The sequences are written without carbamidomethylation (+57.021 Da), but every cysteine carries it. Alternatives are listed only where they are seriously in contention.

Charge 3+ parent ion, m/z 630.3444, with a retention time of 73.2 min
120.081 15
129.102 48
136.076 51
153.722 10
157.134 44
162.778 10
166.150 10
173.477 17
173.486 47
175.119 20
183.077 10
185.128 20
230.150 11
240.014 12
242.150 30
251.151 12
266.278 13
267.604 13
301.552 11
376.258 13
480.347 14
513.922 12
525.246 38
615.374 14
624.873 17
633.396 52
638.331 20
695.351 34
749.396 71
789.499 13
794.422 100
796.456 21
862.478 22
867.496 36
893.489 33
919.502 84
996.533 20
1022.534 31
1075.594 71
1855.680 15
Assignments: 376.258 = y3, 633.396 = y6, 796.456 = y7, 867.496 = y8, 996.533 = y9, 525.246 = b4, 638.331 = b5, 695.351 = b6, 794.422 = b7, 893.489 = b8, 1022.534 = b9, 129.102 = y1-H2O, 230.150 = internal-TK, 251.151 = internal-HL, 136.076 = Imm-Y
Candidates:
1) [Gln->pyro-Glu]-QLYHLGVVEAYSGLTKK (confidence 99%)
Mods: cyclisation to pyroglutamate on the N-terminus; Elemental formula: C88H137N21O25; Calculated mass: 1888.0094 Da; Precursor error: +1.0 ppm; Bonds covered: 9 of 16; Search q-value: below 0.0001; Protein's organism: Homo sapiens; Measured neutral mass: 1888.011 Da; Stretches of unproven order: Q1-H4, S12-L14, T15-K17

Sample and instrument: The sample material stems from Homo sapiens. Proteins were digested with trypsin. Instrument: Orbitrap Fusion.